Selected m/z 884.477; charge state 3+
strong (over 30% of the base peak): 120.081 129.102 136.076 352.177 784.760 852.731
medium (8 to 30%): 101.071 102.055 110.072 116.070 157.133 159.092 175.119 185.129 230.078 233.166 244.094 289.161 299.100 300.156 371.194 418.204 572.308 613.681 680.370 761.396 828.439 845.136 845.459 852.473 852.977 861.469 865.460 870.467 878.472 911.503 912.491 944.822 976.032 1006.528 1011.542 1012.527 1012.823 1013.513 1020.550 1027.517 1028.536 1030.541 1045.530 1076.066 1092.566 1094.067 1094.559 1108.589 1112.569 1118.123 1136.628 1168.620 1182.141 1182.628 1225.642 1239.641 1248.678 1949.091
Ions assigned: 175.119 (y1 +R), 289.161 (y3 +GG), 418.204 (y4 +E), 352.177 (y6++ +RE), 572.308 (y10++), 784.760 (y23+++), 185.129 (b2 +AI), 300.156 (b3 +D), 371.194 (b4 +A), 1182.628 (b12), 1949.091 (b20), 1182.141 (b23++ +REE), 1027.517 (y9-NH3), 911.503 (y18-NH3++), 976.032 (y19-NH3++), 1011.542 (y20-NH3++), 1076.066 (y21-NH3++), 1225.642 (y24-NH3++), 852.473 (b18-NH3++), 1108.589 (b22-H2O++), 157.133 (a2), 878.472 (precursor-H2O+++), 244.094 (EGG internal), 102.055 (imm E), 852.977 (b18-NH3++ isotope)
Likeliest peptide: AIDAIEAEGGRVAAALVLLDREEGGR
Confidence: 0.90
Modifications: none; Intensity explained: 45%; Bonds covered: 9 of 25; Source protein: Orotate phosphoribosyltransferase (pyrE, B2UPP1); Residues: 142-167; Taxon: Akkermansia muciniphila; Observed mass: 2650.409 Da; Residues the ladder does not order: A1-I2, I5-V12, A13-L16, V17-D20, R21-E22

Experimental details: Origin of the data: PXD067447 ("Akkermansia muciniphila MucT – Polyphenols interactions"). The sample comes from Akkermansia muciniphila ATCC BAA-835. Sample conditions: strain: MucT (ATCC BAA-835); material: cells; medium: basal medium; treatment: vehicle control; time: 12 h. Proteolysis was carried out with trypsin. Mass spectrometer Orbitrap Exploris 480, fragmentation HCD.